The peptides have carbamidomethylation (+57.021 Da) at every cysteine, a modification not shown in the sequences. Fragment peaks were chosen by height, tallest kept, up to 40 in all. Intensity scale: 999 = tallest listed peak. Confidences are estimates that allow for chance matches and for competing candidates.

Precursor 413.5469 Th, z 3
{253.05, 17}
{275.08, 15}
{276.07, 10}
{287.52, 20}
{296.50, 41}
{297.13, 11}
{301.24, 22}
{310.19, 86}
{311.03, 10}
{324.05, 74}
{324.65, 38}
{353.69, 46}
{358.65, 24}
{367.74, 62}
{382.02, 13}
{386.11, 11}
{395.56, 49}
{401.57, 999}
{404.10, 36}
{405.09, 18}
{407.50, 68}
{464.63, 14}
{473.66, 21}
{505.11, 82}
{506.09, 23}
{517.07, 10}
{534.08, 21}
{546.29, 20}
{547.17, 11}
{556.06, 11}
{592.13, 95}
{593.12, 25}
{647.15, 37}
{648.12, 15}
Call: FKEELSTEQK
Reliability: confident, 99%
PTMs: none | Precursor mass error: -0.1 ppm | Share of listed intensity explained: 25% | Species: Ceratopteris richardii | Precursor neutral mass: 1237.619 Da
Peak identities: 404.10 is y3, 505.11 is y4, 592.13 is y5, 296.50 is y5++, 546.29 is y9++, 534.08 is b4, 647.15 is b5, 324.05 is b5++, 367.74 is b6++, 593.12 is y5 13C, 648.12 is b5 13C

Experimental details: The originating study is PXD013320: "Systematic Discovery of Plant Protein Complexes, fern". Material from Ceratopteris richardii was analysed. The sample: run type: fraction series; material: frond extract; extract: native extract, size exclusion chromatography. Proteins were subjected to digestion with trypsin. Measurements were performed with Orbitrap Fusion as the instrument. Fragments were measured at unit resolution, so match them within 0.5 m/z.